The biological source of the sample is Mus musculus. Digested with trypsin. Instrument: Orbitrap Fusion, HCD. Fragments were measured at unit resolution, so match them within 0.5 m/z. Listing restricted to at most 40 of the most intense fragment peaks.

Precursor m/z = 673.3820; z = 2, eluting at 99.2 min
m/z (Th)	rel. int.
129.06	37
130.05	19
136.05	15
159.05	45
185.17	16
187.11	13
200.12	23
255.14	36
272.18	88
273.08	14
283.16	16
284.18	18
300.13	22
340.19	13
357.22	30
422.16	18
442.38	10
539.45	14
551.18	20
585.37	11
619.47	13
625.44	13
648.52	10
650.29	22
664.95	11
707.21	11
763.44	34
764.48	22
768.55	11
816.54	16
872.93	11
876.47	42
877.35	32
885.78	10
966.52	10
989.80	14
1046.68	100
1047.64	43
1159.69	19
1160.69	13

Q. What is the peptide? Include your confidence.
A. WLGLLLVEMGSK
Confidence: high, 99%
Alternatives: none in contention

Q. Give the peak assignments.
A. 422.16 [y4] | 551.18 [y5] | 650.29 [y6] | 763.44 [y7] | 876.47 [y8] | 1046.68 [y10] | 1159.69 [y11] | 300.13 [b2] | 357.22 [b3] | 129.06 [y1-H2O] | 283.16 [b2-NH3] | 340.19 [b3-NH3] | 272.18 [a2] | 442.38 [a4] | 764.48 [y7 isotope] | 1047.64 [y10 isotope] | 1160.69 [y11 isotope]

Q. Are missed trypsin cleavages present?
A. The peptide contains none.

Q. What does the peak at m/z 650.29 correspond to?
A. m/z 650.29 is identified as y6, representing the last 6 residues (VEMGSK), charge 1+.